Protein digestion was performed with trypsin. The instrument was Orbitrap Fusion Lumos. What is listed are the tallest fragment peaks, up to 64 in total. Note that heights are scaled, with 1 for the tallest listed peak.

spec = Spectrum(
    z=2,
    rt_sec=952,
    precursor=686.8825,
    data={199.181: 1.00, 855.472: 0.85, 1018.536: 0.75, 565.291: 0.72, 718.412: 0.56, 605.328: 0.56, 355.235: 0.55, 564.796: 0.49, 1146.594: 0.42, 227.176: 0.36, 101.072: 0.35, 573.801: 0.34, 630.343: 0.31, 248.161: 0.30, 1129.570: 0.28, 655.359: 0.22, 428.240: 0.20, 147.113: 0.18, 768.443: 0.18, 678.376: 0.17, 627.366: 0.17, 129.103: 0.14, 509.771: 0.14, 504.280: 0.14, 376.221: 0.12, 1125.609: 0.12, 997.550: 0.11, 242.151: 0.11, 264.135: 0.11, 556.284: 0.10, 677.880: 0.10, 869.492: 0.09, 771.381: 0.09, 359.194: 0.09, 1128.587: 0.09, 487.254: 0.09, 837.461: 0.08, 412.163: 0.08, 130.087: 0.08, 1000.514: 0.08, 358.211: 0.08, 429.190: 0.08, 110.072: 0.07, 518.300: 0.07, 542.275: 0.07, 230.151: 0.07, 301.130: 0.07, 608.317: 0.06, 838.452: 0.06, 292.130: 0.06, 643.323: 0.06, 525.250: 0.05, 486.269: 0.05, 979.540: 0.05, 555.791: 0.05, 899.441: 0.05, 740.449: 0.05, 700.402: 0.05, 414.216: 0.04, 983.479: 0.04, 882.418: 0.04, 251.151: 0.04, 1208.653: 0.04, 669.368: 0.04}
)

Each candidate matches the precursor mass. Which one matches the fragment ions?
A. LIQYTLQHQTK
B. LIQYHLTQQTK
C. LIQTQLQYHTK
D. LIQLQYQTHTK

B
Ion types: b and y; matched: 15 for A, 21 for B, 10 for C and 11 for D.

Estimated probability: 99%
Peak labels:
101.07  Imm-Q
110.07  Imm-H
129.10  y1-H2O+
130.09  y1-NH3+
147.11  y1+
199.18  a2+
227.18  b2+
230.15  y2-H2O+
242.15  internal IQ
248.16  y2+
251.15  internal HL
264.14  internal QY-CO
292.13  internal QY
301.13  internal YH
355.24  b3+
358.21  y3-H2O+
359.19  y3-NH3+
376.22  y3+
414.22  internal YHL
428.24  y7++
429.19  internal QYH
486.27  y4-H2O+
487.25  y4-NH3+
504.28  y4+
509.77  y8++
518.30  b4+
542.28  internal IQYH
564.80  y9-H2O++
565.29  y9-NH3++
573.80  y9++
605.33  y5+
627.37  a5+
630.34  y10++
655.36  b5+
677.88  prec-H2O++
678.38  prec-NH3++
700.40  y6-H2O+
718.41  y6+
740.45  a6+
768.44  b6+
837.46  y7-H2O+
838.45  y7-NH3+
855.47  y7+
869.49  b7+
979.54  b8-H2O+
997.55  b8+
1018.54  y8+
1125.61  b9+
1128.59  y9-H2O+
1129.57  y9-NH3+
1146.59  y9+
1208.65  b10-H2O+